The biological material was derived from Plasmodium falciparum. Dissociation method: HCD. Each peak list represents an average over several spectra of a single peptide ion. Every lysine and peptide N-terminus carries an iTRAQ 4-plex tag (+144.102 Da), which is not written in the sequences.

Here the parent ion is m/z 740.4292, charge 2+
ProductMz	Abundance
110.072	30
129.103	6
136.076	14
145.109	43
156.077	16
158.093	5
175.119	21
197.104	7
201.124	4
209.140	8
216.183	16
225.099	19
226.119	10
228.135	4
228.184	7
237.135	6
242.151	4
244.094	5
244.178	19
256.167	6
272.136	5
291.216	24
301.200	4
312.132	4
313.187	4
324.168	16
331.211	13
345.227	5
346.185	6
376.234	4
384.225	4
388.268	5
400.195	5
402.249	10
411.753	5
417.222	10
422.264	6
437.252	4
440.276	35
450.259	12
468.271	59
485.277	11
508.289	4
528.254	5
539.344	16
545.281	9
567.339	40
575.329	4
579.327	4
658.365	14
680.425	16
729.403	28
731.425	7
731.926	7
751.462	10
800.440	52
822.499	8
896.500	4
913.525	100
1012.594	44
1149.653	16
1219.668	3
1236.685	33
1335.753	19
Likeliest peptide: VSHVLAALQAGNR [confident, 99%]
Elemental formula: C61[13C]3H110N21[15N]O18
Explained intensity: 83%
Stretches of unproven order: G11-N12
Interpreted peaks:
175.12,y1
346.19,y3
417.22,y4
545.28,y5
658.37,y6
729.40,y7
800.44,y8
913.53,y9
1012.59,y10
1149.65,y11
575.33,y11^2
1236.69,y12
244.18,b1
331.21,b2
468.27,b3
567.34,b4
680.43,b5
751.46,b6
376.23,b6^2
822.50,b7
411.75,b7^2
158.09,y1-NH3
272.14,y2-NH3
400.20,y4-NH3
528.25,y5-NH3
896.50,y9-NH3
1219.67,y12-NH3
450.26,b3-H2O
216.18,a1
440.28,a3
539.34,a4
731.43,prec-H2O^2
731.93,prec-NH3^2
197.10,int SH-CO
209.14,int HV-CO
225.10,int SH
237.14,int HV
242.15,int LQ
256.17,int LAA
313.19,int ALQ
324.17,int SHV
384.23,int AALQ
437.25,int SHVL
110.07,imm(H)
145.11,tag ion